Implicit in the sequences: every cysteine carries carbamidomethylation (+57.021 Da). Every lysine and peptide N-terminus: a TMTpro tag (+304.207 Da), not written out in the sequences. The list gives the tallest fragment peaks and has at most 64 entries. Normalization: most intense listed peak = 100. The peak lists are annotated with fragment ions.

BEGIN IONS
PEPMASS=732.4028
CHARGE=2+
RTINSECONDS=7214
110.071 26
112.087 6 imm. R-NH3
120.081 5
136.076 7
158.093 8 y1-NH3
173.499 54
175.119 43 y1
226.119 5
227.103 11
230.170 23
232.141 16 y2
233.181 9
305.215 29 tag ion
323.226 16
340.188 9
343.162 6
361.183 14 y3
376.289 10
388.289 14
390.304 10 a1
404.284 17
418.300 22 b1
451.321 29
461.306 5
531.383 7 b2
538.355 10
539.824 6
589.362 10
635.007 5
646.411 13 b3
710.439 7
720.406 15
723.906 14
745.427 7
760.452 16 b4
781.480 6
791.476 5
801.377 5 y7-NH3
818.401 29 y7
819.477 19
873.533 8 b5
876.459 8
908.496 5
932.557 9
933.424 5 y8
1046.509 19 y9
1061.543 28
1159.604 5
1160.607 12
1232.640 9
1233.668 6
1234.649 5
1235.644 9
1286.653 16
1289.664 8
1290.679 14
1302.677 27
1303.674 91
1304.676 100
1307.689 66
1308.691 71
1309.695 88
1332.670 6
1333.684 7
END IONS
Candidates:
1. IIDNITEEGR | near certain
Mass error: -2.8 ppm; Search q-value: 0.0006; Precursor neutral mass: 1462.791 Da; Residues the ladder does not order: T6-E7
Likely interfering peptide: VGQMVISGVDR, 2+, precursor 732.91. Ions: 461.306 b2, 589.362 b3, 720.406 b4, 745.427 y7, 819.477 b5, 876.459 y8, 932.557 b6, 1061.543 y10

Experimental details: Sample species: Mus musculus. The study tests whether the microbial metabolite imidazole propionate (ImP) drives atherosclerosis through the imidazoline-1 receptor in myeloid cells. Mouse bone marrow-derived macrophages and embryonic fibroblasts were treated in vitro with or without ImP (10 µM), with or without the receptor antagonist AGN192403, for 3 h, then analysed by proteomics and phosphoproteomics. Digestion of the proteins employed trypsin. How were the spectra acquired? On Orbitrap Fusion, using HCD.